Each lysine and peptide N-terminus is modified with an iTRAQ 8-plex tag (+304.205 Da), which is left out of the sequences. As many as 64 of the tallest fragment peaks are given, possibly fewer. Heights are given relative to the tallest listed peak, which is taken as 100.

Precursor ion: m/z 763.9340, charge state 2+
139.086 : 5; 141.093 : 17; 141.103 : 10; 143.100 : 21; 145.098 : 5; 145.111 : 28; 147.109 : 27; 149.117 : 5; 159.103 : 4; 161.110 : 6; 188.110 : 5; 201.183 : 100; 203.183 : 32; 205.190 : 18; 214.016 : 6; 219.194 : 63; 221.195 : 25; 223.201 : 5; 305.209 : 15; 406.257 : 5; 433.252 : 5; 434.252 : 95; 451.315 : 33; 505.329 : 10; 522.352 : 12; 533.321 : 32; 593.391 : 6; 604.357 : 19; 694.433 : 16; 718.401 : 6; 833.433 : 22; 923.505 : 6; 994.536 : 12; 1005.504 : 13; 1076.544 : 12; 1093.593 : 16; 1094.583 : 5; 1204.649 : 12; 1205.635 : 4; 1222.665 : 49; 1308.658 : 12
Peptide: EVANDTAAK
Match probability: 0.99
Monoisotopic mass: 1525.8561 Da; Bonds covered: 8 of 8; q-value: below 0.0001; Protein: Brain abundant membrane attached signal protein 1 (A0A3Q1H150); Protein positions: 52-60; Taxon: Acanthochromis polyacanthus
Identified fragments:
mz,ion
305.209,cleaved tag
406.257,a1
434.252,b1
451.315,y1
505.329,a2
522.352,y2
533.321,b2
593.391,y3
604.357,b3
694.433,y4
718.401,b4
833.433,b5
923.505,y6
994.536,y7
1005.504,b7
1076.544,b8

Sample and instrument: Derived from Acanthochromis polyacanthus. Sample details: material: whole brain; time: juvenile, 5 weeks old; extract: protein, tryptic peptides, SCX fractionated; mixed channels: control and elevated CO2 (short-term, long-term, inter-generational) for sensitive and tolerant parental phenotypes. Cleaved with trypsin. Acquisition was done on Q Exactive HF.